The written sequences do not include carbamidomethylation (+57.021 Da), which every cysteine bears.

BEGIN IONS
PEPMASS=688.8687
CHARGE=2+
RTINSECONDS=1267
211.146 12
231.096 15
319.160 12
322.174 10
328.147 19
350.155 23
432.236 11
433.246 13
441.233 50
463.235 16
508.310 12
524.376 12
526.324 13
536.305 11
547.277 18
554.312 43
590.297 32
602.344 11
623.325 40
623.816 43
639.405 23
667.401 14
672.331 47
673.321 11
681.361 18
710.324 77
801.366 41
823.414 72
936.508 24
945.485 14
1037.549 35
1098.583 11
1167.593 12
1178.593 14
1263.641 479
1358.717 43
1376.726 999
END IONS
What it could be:
1. LPETLLYDLDGK (0.99)
Mods: none
Calculated mass: 1375.7235 Da
Mass error: -0.5 ppm
Matched intensity: 86%
Bonds covered: 9 of 11
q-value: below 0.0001
Taxon: Akkermansia muciniphila
Order not shown by the fragments: D10-K12
Fragment assignments: 319.160 is y3+ +DGK | 547.277 is y5+ +DL | 710.324 is y6+ +Y | 823.414 is y7+ +L | 936.508 is y8+ +L | 1037.549 is y9+ +T | 1263.641 is y11+ +PE | 211.146 is b2+ +LP | 441.233 is b4+ +ET | 554.312 is b5+ +L | 667.401 is b6+ +L | 945.485 is b8+ +YD | 623.325 is y11-H2O++ | 623.816 is y11-NH3++ | 322.174 is b3-H2O+ | 536.305 is b5-H2O+ | 526.324 is a5+ | 639.405 is a6+ | 1376.726 is precursor+ | 231.096 is internal-ET | 328.147 is internal-PET
Further peaks fit a co-eluting peptide: FMALLEPVDDAR, charge 2, m/z 688.85; its peaks: 350.155 is b3+ | 463.235 is b4+ | 672.331 is y6+ | 801.366 is y7+ | 1098.583 is y10+

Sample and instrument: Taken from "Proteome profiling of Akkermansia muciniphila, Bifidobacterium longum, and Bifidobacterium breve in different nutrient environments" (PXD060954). Material from Akkermansia muciniphila ATCC BAA-835 was analysed. Sample conditions: strain: ATCC BAA-835; treatment: monoculture; medium: BHI base medium; material: cell pellet; time: 24 h. The protein sample was treated with trypsin for digestion. MS instrument: timsTOF Pro.